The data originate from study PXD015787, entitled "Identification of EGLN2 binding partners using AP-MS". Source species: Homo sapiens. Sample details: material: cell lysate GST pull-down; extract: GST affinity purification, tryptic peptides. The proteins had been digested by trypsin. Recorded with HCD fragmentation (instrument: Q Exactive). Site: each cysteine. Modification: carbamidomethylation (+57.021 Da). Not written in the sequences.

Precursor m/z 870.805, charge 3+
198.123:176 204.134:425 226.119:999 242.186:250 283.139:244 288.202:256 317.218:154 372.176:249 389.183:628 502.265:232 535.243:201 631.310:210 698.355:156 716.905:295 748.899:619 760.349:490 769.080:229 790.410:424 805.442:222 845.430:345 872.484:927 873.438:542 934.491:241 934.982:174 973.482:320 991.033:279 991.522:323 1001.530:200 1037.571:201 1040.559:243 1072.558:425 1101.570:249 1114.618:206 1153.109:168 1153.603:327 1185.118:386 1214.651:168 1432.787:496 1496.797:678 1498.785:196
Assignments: {"y2 +GK": 204.134, "y3 +L": 317.218, "y6 +SM(+15.99)F": 698.355, "y7 +F": 845.430, "y8 +Q": 973.482, "y9 +K": 1101.570, "y10 +L": 1214.651, "y13 +PGQ": 1496.797, "y13^2+": 748.899, "y14^2+ +L": 805.442, "y16^2+ +EE": 934.491, "y17^2+ +L": 991.033, "y18^2+ +Y": 1072.558, "y20^2+ +PQ": 1185.118, "y20^3+": 790.410, "b2 +LK": 242.186, "b7": 872.484, "b8 +E": 1001.530, "b9 +L": 1114.618, "y9-64": 1037.571, "y13-64": 1432.787, "y13-64^2+": 716.905, "y18-64^2+": 1040.559, "y20-64^2+": 1153.109, "PQ-28 internal": 198.123, "PQ internal": 226.119, "PGQ internal": 283.139, "LEE internal": 372.176, "PQY internal": 389.183, "PQYL internal": 502.265, "YLEE internal": 535.243, "PQYLE internal": 631.310, "PQYLEE internal": 760.349, "y20-64^2+ 13C": 1153.603}
What it could be: {"LKPQYLEELPGQLKQFSM(+15.99)FLGK": "near certain"}
Mods: oxidation on M18; Molecular formula: C122H192N28O33S; Theoretical neutral mass: 2609.3927 Da; Intensity explained: 87%; Bonds covered: 14 of 21; From protein: Glutathione S-transferase Mu 3 (GSTM3, P21266); Protein's organism: Homo sapiens; Precursor neutral mass: 2609.393 Da; Order not fixed by the main ion series: L1-K2, P3-Q4, P10-Q12, S17-F19, G21-K22